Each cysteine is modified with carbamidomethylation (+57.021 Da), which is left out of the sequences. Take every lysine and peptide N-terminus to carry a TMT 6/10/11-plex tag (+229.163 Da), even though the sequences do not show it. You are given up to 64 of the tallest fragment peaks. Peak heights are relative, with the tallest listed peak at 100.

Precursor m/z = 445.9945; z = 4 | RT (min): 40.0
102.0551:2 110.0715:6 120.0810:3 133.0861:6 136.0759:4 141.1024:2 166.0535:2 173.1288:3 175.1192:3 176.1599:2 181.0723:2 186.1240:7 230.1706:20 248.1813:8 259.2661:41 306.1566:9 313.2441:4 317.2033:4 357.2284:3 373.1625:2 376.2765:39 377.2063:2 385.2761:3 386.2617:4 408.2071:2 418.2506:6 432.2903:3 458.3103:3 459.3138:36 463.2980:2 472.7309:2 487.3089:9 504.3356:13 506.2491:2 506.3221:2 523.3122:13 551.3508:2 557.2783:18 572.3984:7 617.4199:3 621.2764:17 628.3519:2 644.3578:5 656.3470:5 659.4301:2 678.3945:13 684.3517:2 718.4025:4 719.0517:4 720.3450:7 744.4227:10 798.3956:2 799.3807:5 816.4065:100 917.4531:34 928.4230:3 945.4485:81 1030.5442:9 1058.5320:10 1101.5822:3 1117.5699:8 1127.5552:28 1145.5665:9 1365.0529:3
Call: REEGDEISLM[Oxidation]K [confident]
Modifications: oxidation on M10; Formula: C69[13C]8H131N17[15N]2O26S; Calculated monoisotopic mass: 1779.9442 Da; Precursor error: +2.6 ppm; Matched intensity: 62%; Cleavages seen: 7 of 10; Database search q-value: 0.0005; From protein: Vegetative protein 296 (sufC, P80866); Protein positions: 111-121; Measured neutral mass: 1779.949 Da; Residues whose order the peaks leave open: R1-E3, G4-D5
Peak annotations: {"376.2765": "y1", "523.3122": "y2", "644.3578": "b3", "816.4065": "b5", "945.4485": "b6", "1058.5320": "b7", "1145.5665": "b8", "459.3138": "y2-CH4SO", "572.3984": "y3-CH4SO", "659.4301": "y4-CH4SO", "684.3517": "b4-NH3", "798.3956": "b5-H2O", "799.3807": "b5-NH3", "928.4230": "b6-NH3", "1127.5552": "b8-H2O", "917.4531": "a6", "1030.5442": "a7", "1117.5699": "a8", "102.0551": "imm(E)", "230.1706": "cleaved tag"}

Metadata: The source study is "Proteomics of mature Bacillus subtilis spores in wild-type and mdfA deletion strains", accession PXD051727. Species sampled: Bacillus subtilis PY79. Sample details: strain: PY79; material: mature spores; extract: high pH reversed-phase peptide fraction; fraction: 2. Proteolytic enzyme: trypsin. Mass spectrometer used: Orbitrap Fusion.